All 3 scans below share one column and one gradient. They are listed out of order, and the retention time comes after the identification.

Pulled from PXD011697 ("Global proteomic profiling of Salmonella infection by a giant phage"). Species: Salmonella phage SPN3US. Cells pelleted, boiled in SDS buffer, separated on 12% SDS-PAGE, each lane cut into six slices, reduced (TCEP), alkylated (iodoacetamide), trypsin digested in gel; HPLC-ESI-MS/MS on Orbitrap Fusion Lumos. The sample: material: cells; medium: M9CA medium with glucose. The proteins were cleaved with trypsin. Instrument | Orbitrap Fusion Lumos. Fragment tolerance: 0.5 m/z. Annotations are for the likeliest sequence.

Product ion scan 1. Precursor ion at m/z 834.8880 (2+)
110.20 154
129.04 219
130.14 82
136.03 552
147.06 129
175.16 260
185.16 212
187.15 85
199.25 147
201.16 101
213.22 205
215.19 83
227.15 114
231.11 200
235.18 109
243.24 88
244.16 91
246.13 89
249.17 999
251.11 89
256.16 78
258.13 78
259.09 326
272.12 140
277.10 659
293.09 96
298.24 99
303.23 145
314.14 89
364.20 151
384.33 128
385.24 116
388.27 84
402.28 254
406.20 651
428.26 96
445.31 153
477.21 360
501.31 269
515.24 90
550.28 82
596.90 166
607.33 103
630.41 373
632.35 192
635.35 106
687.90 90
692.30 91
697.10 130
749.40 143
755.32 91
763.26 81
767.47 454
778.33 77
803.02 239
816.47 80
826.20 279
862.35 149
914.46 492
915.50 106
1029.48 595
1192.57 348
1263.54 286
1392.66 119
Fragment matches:
y1	175.16
y2	303.23
y3	402.28
y4	501.31
y5	630.41
y6	767.47
y7	914.46
y8	1029.48
y8(2+)	515.24
y9	1192.57
y9(2+)	596.90
y10	1263.54
y10(2+)	632.35
y11	1392.66
y11(2+)	697.10
y12(2+)	778.33
b2	277.10
b3	406.20
b4	477.21
b6	755.32
y6-18	749.40
b2-18	259.09
a2	249.17
y6(2+) or y3-18	384.33
immonium H	110.20
immonium Y	136.03
y7 13C	915.50
Best candidate: (+42.01)-AYEAYDFHEVVQR (0.90)
tR = 61.2 min

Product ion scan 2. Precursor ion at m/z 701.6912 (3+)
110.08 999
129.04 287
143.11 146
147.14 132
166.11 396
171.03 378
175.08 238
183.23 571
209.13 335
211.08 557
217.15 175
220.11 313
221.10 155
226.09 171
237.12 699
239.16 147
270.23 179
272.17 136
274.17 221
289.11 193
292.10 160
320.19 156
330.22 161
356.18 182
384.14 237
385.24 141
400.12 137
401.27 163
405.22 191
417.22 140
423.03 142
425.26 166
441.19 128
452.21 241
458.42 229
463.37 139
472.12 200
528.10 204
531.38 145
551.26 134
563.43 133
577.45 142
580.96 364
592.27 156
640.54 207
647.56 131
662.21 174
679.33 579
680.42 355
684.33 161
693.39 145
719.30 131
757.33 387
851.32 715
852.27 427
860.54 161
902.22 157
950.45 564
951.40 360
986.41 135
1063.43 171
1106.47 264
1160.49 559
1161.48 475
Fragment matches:
y1	175.08
y3	289.11
y4	452.21
y5	551.26
y6	679.33
y8	851.32
y9	950.45
y10	1063.43
y11	1160.49
y11(2+)	580.96
y16(2+)	860.54
b2	237.12
b3	384.14
b5	592.27
b8(2+)	472.12
b10(2+)	577.45
a2	209.13
a3	356.18
immonium H	110.08
y8 13C	852.27
y9 13C	951.40
y11 13C	1161.48
Best candidate: VHM(+15.99)AHITHPLVGDQVYGGR (0.99)
tR = 41.5 min

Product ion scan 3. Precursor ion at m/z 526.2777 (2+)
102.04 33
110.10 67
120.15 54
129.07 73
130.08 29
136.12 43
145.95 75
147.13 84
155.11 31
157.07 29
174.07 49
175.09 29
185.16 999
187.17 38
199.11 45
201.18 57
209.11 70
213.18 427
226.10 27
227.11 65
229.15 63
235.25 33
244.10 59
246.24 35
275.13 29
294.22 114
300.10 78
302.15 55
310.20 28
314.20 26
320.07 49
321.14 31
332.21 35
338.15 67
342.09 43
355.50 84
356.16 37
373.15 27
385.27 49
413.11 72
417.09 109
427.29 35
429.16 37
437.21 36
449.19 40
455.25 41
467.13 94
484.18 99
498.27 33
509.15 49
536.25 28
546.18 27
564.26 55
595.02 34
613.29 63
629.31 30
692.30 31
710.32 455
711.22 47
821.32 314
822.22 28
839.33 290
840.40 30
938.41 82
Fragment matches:
y1	147.13
y2	294.22
y3	484.18
y4	613.29
y5	710.32
y5(2+)	355.50
y6	839.33
y7	938.41
b2	213.18
b3	342.09
y1-18	129.07
y3-17	467.13
y5-18	692.30
y6-18	821.32
a2	185.16
a3	314.20
immonium F	120.15
y5 13C	711.22
y6-18 13C	822.22
y6 13C	840.40
Best candidate: LVEPEW(+3.99)FK (0.90)
tR = 59.2 min